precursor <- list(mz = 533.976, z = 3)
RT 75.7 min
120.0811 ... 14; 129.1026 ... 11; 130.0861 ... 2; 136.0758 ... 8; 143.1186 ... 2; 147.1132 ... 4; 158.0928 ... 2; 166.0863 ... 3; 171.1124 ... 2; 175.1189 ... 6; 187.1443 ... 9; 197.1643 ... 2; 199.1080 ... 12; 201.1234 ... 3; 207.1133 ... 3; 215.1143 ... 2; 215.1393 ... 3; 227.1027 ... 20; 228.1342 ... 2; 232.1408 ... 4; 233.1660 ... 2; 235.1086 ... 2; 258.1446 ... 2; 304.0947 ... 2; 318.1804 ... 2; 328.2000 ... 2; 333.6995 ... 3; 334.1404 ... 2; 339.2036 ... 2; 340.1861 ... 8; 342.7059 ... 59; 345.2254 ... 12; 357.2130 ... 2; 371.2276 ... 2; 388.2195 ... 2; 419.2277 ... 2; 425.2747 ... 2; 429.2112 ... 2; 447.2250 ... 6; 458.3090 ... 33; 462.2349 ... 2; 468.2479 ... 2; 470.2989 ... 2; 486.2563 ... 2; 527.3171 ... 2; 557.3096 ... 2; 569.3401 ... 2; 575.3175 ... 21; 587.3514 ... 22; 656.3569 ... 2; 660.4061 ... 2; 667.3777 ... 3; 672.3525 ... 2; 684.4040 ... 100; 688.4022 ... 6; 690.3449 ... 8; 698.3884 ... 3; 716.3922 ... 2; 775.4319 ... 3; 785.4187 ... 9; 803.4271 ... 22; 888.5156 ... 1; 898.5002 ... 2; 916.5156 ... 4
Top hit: DLKEFGLIPEIIGR
Reliability: high
Molecular formula: C74H122N18O21; Explained intensity: 79%; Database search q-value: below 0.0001; Neutral mass: 1598.906 Da; Residues the ladder does not order: D1-K3, F5-G6
Ions assigned: 684.4040 -> y_6; 342.7059 -> y_6 2+; 458.3090 -> y_4; 587.3514 -> y_5; 803.4271 -> b_7; 227.1027 -> int PE; 120.0811 -> immonium F; 199.1080 -> int PE-CO; 345.2254 -> y_3; 785.4187 -> b_7-H2O; 340.1861 -> b_3-NH3; 690.3449 -> b_6; 175.1189 -> y_1; 447.2250 -> int EFGL; 232.1408 -> y_2; 916.5156 -> b_8; 775.4319 -> a_7; 667.3777 -> y_6-NH3; 201.1234 -> a_2; 333.6995 -> y_6-H2O 2+; 462.2349 -> int KEFG; 486.2563 -> b_4; 339.2036 -> b_3-H2O; 569.3401 -> y_5-H2O; 215.1143 -> y_2-NH3; 357.2130 -> b_3; 334.1404 -> int EFG; 468.2479 -> b_4-H2O; 171.1124 -> int GL; 258.1446 -> int KE; 371.2276 -> int LKE; 143.1186 -> int GL-CO; 898.5002 -> b_8-H2O; 328.2000 -> y_3-NH3; 318.1804 -> int FGL; 158.0928 -> y_1-NH3; 888.5156 -> a_8

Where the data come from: Sample source (organism): Maribacter sp. MAR_2009_72. Experimental condition: strain: MAR_2009_72 (DSM 29384); material: cells; medium: HaHa_100V with 0.3 g/L casamino acids; treatment: galactose; dose: 2 g/L; time: harvest at OD600 0.25. Enzyme: trypsin. How were the spectra acquired? On Q Exactive HF, using HCD.